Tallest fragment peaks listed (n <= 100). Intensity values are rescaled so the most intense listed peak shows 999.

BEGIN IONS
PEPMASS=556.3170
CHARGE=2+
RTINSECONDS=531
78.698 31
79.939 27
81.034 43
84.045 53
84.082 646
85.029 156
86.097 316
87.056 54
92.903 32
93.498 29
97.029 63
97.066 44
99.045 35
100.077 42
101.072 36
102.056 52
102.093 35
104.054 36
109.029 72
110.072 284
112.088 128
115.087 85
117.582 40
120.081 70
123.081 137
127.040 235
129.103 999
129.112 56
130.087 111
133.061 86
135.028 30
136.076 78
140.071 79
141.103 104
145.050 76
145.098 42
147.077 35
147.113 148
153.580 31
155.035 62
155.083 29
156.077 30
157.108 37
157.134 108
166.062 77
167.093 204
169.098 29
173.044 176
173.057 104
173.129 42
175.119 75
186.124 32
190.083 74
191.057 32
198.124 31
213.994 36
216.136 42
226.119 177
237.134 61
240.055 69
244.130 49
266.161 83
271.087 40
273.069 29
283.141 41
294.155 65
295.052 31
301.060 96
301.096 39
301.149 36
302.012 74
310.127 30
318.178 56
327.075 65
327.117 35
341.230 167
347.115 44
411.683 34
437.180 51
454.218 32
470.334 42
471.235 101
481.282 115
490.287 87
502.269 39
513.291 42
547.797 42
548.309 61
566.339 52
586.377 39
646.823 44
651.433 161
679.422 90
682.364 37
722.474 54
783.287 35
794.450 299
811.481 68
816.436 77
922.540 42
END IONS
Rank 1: ALRPQIDKGN
Certainty: confident
Competing matches: nothing close
PTMs: none
Chemical formula: C47H82N16O15
Calculated mass: 1110.6146 Da
Mass error: +4.4 ppm
Organism: Nitrospira moscoviensis
Neutral mass: 1110.619 Da
Cleavage: one end was not made by the enzyme
Ion assignments: 133.061 y1+, 190.083 y2+, 318.178 y3+, 341.230 b3+, 566.339 b5+, 679.422 b6+, 794.450 b7+, 922.540 b8+, 490.287 b9++, 173.057 y2-NH3+, 301.149 y3-NH3+, 481.282 b9-H2O++, 157.134 a2+, 651.433 a6+, 547.797 p-NH3++, 84.045 Imm-Q-NH3, 84.082 Imm-K-NH3, 86.097 Imm-L/I, 87.056 Imm-N, 101.072 Imm-Q, 112.088 Imm-R-NH3, 129.112 Imm-R

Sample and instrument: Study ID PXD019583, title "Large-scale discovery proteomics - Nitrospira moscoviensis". Derived from Nitrospira moscoviensis. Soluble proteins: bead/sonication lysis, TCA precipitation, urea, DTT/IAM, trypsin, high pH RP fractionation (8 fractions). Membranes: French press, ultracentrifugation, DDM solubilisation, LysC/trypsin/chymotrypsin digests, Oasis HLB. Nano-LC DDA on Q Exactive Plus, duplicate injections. Sample details: strain: M-1; genome: NZ_CP011801.1; material: cells; medium: NOB mineral salts medium with nitrite; setting: membrane bioreactor, steady state; extract: membrane protein fraction (DDM solubilised). The protease here was trypsin.